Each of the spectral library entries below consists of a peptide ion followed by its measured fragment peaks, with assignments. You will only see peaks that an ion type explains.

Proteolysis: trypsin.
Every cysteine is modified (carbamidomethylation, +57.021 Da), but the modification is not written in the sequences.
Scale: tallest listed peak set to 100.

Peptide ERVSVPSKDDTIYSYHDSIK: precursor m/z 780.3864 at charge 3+
571.319; 100 b5 | 1012.475; 89 y8 | 849.407; 44 y7 | 599.312; 23 y5 | 1226.604; 21 y10 | 755.404; 20 b7 | 543.325; 16 a5 | 557.277; 16 b10^2 | 347.229; 16 y3 | 644.285; 14 internal PSKDDT |
462.254; 12 y4 | 1125.559; 8 y9 | 472.252; 8 b4 | 598.798; 7 b11-H2O^2 | 1113.561; 7 b10 | 1457.664; 7 y12 iso1 | 1456.665; 6 y12 | 499.765; 6 b9^2 | 313.187; 6 internal PSK | 883.506; 6 b8 |
994.464; 6 y8-H2O | 553.312; 6 b5-H2O | 762.382; 5 y6 | 260.196; 4 y2 | 607.805; 4 b11^2 | 269.126; 4 b2-NH3
Match confidence: 0.99

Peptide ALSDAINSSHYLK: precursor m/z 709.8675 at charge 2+
157.134; 100 a2 | 848.424; 48 y7 | 110.072; 46 Imm-H | 147.113; 31 y1 | 961.507; 28 y8 | 136.075; 27 Imm-Y | 185.129; 20 b2 | 274.103; 16 internal SDA | 1234.586; 15 y11 | 130.087; 14 y1-NH3 |
458.226; 13 b5 | 387.184; 11 b4 | 734.385; 11 y6 | 129.103; 10 y1-H2O | 244.166; 9 a3 | 201.123; 9 internal LS | 187.072; 8 internal DA | 203.068; 8 internal SD
Match confidence: 0.99

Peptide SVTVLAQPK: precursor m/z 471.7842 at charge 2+
159.113; 100 a2 | 556.347; 31 y5 | 173.129; 30 internal VT-CO | 244.166; 24 y2 | 187.108; 21 b2 | 201.124; 12 internal VT | 72.082; 12 Imm-V | 270.146; 11 b3-H2O | 288.156; 10 b3 | 443.261; 10 y4 |
86.097; 7 Imm-L/I | 129.103; 7 y1-H2O | 369.213; 6 b4-H2O | 84.082; 6 Imm-K-NH3 | 101.071; 6 Imm-Q | 756.455; 5 y7 | 84.045; 5 Imm-Q-NH3 | 226.155; 4 y2-H2O | 655.419; 4 y6 | 355.195; 4 y3-NH3 |
147.113; 2 y1 | 314.208; 2 internal TVL | 70.066; 2 Imm-P | 354.216; 2 y3-H2O | 74.061; 2 Imm-T | 130.087; 1 y1-NH3 | 328.212; 1 y6^2
Match confidence: 0.99